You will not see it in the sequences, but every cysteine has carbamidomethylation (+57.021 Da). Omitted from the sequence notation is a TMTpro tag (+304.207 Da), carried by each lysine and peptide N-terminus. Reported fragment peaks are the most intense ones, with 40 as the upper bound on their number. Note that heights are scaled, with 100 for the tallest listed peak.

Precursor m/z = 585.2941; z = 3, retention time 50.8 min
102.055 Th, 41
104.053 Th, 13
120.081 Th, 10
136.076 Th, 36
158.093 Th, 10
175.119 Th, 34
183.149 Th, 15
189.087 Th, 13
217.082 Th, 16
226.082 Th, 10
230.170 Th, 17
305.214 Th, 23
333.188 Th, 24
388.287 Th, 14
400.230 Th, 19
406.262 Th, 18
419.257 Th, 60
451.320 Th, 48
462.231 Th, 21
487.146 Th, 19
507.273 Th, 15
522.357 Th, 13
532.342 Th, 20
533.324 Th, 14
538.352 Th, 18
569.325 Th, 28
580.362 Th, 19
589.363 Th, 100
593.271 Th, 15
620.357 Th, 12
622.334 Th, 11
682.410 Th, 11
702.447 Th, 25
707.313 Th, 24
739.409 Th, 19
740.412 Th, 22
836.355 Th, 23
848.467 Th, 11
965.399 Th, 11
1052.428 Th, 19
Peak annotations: y(1) = 175.119, y(3) = 333.188, y(4) = 462.231, y(5) = 593.271, y(6) = 707.313, y(7) = 836.355, y(8) = 965.399, y(9) = 1052.428, b(1) = 419.257, b(2) = 532.342, b(3) = 589.363, b(4) = 702.447, y(1)-NH3 = 158.093, SE-CO internal = 189.087, SE internal = 217.082, immonium E = 102.055, immonium M = 104.053, intact tag = 305.214
Matches:
- NLGLSEENMEASR [99%]
Elemental formula: C65[13C]7H121N19[15N]2O27S
Monoisotopic mass: 1752.8637 Da
Mass error: -1.8 ppm
Backbone bonds with an ion: 11 of 12
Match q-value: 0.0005
Precursor neutral mass: 1752.860 Da

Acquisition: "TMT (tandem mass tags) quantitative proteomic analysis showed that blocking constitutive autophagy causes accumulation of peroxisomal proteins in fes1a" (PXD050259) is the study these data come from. The sample was taken from Arabidopsis thaliana. Conditions of this sample: material: seedlings; medium: MS solid medium. The proteins underwent trypsin digestion. Fragmentation by HCD; spectra measured on Q Exactive HF.